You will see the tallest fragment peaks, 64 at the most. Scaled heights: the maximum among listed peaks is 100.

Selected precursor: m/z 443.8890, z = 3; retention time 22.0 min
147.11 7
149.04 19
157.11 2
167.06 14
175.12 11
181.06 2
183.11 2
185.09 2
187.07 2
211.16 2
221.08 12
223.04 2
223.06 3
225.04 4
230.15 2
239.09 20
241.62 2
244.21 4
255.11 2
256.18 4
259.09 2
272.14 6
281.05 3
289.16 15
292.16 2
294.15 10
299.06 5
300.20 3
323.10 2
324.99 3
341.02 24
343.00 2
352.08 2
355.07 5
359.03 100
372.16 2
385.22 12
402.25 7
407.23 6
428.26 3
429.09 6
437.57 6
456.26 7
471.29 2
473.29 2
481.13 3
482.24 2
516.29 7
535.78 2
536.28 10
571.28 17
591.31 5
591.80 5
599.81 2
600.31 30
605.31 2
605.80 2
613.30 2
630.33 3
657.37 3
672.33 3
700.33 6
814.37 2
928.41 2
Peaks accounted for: y(1) +R = 175.12, y(2) +N = 289.16, y(3) +I = 402.25, y(4) +N = 516.29, y(5) +N = 630.33, b(2) +RV = 256.18, b(3) +E = 385.22, b(4) +A = 456.26, b(5) +D = 571.28, b(6) +E = 700.33, b(7) +N = 814.37, b(8) +N = 928.41, y(1)-H2O = 157.11, y(2)-NH3 = 272.14, y(5)-NH3 = 613.30, a(4) = 428.26, a(6) = 672.33
Sequence: RVEADENNINR
Conf.: firm
Mass error: +1.4 ppm | Bonds covered: 9 of 10 | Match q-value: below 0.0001 | Protein: AIG1 family protein (EHI_176700, B1N537) | Residues: 238-248 | Species: Entamoeba histolytica | Residues the ladder does not order: R1-V2

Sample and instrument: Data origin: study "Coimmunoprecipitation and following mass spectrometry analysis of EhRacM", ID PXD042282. Organism(s): Entamoeba histolytica HM-1:IMSS. The sample: strain: HM-1:IMSS; material: trophozoites; genotype: HA-EhRacM overexpression; treatment: DSP crosslinking; medium: BIS medium; extract: anti-HA co-immunoprecipitation eluate. Proteolysis: trypsin. Instrument = Orbitrap Fusion Lumos.